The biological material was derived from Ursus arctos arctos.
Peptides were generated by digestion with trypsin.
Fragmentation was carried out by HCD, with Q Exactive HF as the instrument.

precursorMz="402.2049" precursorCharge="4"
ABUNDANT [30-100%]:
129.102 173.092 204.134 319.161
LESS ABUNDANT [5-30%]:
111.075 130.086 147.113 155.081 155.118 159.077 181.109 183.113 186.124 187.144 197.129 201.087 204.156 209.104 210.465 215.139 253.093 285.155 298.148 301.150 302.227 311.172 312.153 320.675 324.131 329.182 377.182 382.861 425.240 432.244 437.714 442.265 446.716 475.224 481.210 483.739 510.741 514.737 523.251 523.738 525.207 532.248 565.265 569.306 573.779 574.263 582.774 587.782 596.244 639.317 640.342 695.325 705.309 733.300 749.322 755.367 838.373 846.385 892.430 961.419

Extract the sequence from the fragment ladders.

At charge 4+, a precursor m/z of 402.2049 gives a neutral mass of 1604.790 Da.

The y ions, taken from the C-terminus, build up from water plus a proton (19.018):
y1 147.113: +128.095 = K
y2 204.134: +57.021 = G
y3 319.161: +115.027 = a mass that would fit D
y4 432.244: +113.083 = L/I
y5 569.306: +137.062 = H
y6 640.342: +71.036 = A
y7 755.367: +115.025 = D
y8 892.430: +137.063 = H
MH+ - last y ion: 713.37 = a gap (residues unknown)

With a proton (1.007) as the starting point, the b ladder from the N-terminus reads:
b? 329.182: +328.175 = a gap (residues unknown)
b? 442.265: +113.083 = L/I

b 442.265 plus y 892.430 differs from the neutral mass plus two protons by 272.11 = a gap (residues unknown)

Combined: <328.175>L<272.11>HDAHL<115.027>GK. These steps give only the mass of each gap. L stands for leucine or isoleucine, which have the same mass.

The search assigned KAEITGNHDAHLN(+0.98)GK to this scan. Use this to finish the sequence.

328.175: KAE, 328.175 by calculation
272.11: TGN, 272.112 by calculation
115.027: N(+0.98), 115.027 by calculation
Peptide mass: 1604.791 Da (calculated).

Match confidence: 99%
Annotated peaks: y1-H2O at 129.102, y1-NH3 at 130.086, y1 at 147.113, internal-TG at 159.077, internal-AE-CO at 173.092, internal-AH-CO at 181.109, b2-NH3 at 183.113, y2-H2O at 186.124, internal-IT-CO at 187.144, internal-IT-H2O at 197.129, internal-AE at 201.087, y2 at 204.134, internal-AH at 209.104, internal-IT at 215.139, internal-HD at 253.093, y5^2 at 285.155, y8^3 at 298.148, y3-H2O at 301.150, b3-H2O at 311.172, b3-NH3 at 312.153, y3 at 319.161, y6^2 at 320.675, internal-HDA at 324.131, b3 at 329.182, b4-NH3 at 425.240, y4 at 432.244, y8-H2O^2 at 437.714, b4 at 442.265, y8^2 at 446.716, b9-NH3^2 at 475.224, b9^2 at 483.739, b10-NH3^2 at 510.741, y10-H2O^2 at 523.251, y10-NH3^2 at 523.738, y10^2 at 532.248, y5 at 569.306, y11-NH3^2 at 574.263, y11^2 at 582.774, b11^2 at 587.782, y12^2 at 639.317, y6 at 640.342, y13-NH3^2 at 695.325, y7 at 755.367, y8 at 892.430